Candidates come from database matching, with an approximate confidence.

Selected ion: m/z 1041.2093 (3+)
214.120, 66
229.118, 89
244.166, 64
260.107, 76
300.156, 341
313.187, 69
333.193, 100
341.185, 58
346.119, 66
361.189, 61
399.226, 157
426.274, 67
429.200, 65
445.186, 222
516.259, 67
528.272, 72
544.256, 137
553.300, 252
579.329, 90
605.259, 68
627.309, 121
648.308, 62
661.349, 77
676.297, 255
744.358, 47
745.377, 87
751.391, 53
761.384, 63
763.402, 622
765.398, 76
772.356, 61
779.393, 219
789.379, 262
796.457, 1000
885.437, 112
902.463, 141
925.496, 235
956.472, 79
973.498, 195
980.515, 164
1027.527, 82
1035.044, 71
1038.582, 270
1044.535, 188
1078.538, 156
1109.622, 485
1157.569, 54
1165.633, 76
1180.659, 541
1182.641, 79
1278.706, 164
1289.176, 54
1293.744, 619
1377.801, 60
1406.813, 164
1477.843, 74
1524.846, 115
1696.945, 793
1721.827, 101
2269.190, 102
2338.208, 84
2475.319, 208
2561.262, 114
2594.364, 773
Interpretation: AVEVEPSAASLNTNDVFVLK[Carbamidomethyl]TSGGVFVWK
Estimated confidence: about even, 40%
Not ruled out: none of these (about even, 60%)
Observed mass: 3120.606 Da
Fragment annotation: b3 (300.156) | y2 (333.193) | b4 (399.226) | b5 (528.272) | y4 (579.329) | y9 (980.515) | y10 (1165.633) | y11 (1278.706) | y24-NH3^2 (1289.176) | y12 (1377.801) | y13 (1524.846) | y24 (2594.364)

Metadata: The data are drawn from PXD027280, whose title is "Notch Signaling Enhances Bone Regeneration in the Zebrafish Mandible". The sample originates from Danio rerio. Homogenized mandible tissue protein (200 µg) digested by FASP with LysC and trypsin, C18 desalted; nanoUPLC 180 min reversed-phase gradient on Q Exactive HF, positive ESI, Top15 data-dependent HCD. Sample conditions: material: regenerating mandible tissue. The peptides come from proteins digested with trypsin. The spectra were recorded on Q Exactive HF. These are deconvoluted peaks, so an ion of higher charge, the precursor included, can appear at its 1+ m/z.